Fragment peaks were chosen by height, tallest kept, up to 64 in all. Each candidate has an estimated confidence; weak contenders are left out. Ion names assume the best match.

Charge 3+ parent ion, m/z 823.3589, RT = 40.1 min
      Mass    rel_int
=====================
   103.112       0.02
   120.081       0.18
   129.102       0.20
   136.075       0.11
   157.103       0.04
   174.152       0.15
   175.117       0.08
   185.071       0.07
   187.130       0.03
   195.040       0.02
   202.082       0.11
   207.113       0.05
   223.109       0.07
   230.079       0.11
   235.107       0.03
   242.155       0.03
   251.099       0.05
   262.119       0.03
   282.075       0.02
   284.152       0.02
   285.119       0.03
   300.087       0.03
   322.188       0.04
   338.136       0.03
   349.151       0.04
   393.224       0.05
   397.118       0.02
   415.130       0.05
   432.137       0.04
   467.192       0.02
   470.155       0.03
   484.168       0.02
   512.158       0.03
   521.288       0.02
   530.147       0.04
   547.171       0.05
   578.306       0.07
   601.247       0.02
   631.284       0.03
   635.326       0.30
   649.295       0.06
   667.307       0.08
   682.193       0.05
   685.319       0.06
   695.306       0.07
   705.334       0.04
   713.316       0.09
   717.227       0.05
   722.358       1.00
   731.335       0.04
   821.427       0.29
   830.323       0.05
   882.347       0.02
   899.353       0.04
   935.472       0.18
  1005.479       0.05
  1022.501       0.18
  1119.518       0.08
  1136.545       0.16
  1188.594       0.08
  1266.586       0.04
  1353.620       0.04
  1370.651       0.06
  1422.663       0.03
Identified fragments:
| m/z | ion |
|---|---|
| 175.12 | y1 +R |
| 322.19 | y2 +F |
| 393.22 | y3 +A |
| 521.29 | y4 +Q |
| 578.31 | y5 +G |
| 635.33 | y6 +G |
| 722.36 | y7 +S |
| 821.43 | y8 +V |
| 935.47 | y9 +N |
| 1022.50 | y10 +S |
| 1136.55 | y11 +N |
| 1370.65 | y13 +SF |
| 230.08 | b2 +DN |
| 432.14 | b4 +SD |
| 547.17 | b5 +D |
| 705.33 | y7-NH3 |
| 1005.48 | y10-NH3 |
| 1119.52 | y11-NH3 |
| 1266.59 | y12-NH3 |
| 1353.62 | y13-NH3 |
| 300.09 | b3-NH3 |
| 717.23 | b7-H2O |
| 830.32 | b8-H2O |
| 202.08 | a2 |
| 207.11 | internal SF-CO |
| 235.11 | internal SF |
| 262.12 | internal FN |
| 338.14 | internal SYS |
| 349.15 | internal SFN |
| 120.08 | imm(F) |
| 136.08 | imm(Y) |
Call: DNSDDSTISYSFNSNVSGGQAFR
Probability correct: 0.99
Modifications: none
Formula: C102H150N30O42
Calculated mass: 2467.0524 Da
Mass error: +1.0 ppm
Bonds covered: 15 of 22
Termini: one end was not made by the enzyme

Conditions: Digested with trypsin.